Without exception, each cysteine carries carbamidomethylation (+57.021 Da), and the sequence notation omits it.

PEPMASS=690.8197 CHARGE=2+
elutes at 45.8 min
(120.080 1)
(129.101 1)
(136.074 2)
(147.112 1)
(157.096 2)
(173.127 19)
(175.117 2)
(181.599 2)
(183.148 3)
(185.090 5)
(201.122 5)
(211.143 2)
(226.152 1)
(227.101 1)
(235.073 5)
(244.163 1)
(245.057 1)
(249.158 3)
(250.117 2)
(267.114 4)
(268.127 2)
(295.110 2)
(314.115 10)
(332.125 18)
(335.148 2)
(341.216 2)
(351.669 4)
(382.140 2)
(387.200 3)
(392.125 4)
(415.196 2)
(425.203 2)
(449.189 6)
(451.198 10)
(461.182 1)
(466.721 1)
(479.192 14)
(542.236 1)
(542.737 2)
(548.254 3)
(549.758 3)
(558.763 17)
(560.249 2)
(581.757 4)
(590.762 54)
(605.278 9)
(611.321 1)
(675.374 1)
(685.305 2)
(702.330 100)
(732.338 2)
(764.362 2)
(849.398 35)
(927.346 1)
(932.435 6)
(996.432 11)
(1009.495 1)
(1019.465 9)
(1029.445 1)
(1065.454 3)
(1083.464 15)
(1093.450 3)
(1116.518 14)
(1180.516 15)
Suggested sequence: SIPSM[+15.9949]FPGVNCR
Assignment confidence: 99%
Next best: nothing close
Chemical formula: C58H93N17O18S2 | Calculated monoisotopic mass: 1379.6326 Da | Mass error: -5.6 ppm | Share of listed intensity explained: 88% | Bonds covered: 10 of 11 | Protein match: Neutrophil collagenase (Mmp8, O70138) | Protein positions: 412-423 | Observed mass: 1379.625 Da | Residues whose order the peaks leave open: S1-I2
Assignments:
120.080: imm. F
129.101: GV-CO internal
157.096: GV internal
173.127: a2
175.117: y1
183.148: IP-CO internal
185.090: PS internal
201.122: b2
211.143: IP internal
235.073: SM[+15.9949] internal
267.114: M[+15.9949]F-CO internal
295.110: M[+15.9949]F internal
314.115: PSM[+15.9949]-H2O internal
332.125: PSM[+15.9949] internal
335.148: y2
351.669: y6++
382.140: SM[+15.9949]F internal
425.203: y7++
449.189: y3
479.192: PSM[+15.9949]F internal
542.236: y9++
542.737: y9++ iso1
548.254: y4
558.763: y10-CH4SO++
581.757: y10-H2O++
590.762: y10++
605.278: y5
685.305: y6-NH3
702.330: y6
849.398: y7
932.435: y8-CH4SO
996.432: y8
1019.465: y9-CH4SO
1065.454: y9-H2O
1083.464: y9
1116.518: y10-CH4SO
1180.516: y10

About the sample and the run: The sample is from Mus musculus. The sample: material: neutrophils; treatment: fMLP; bait GST-Rac1-G15A; extract: GST-Rac1-G15A pull-down, high-pH reversed-phase fractions. The digest was prepared with trypsin. For these measurements the instrument was Orbitrap Fusion Lumos and fragmentation was done by HCD.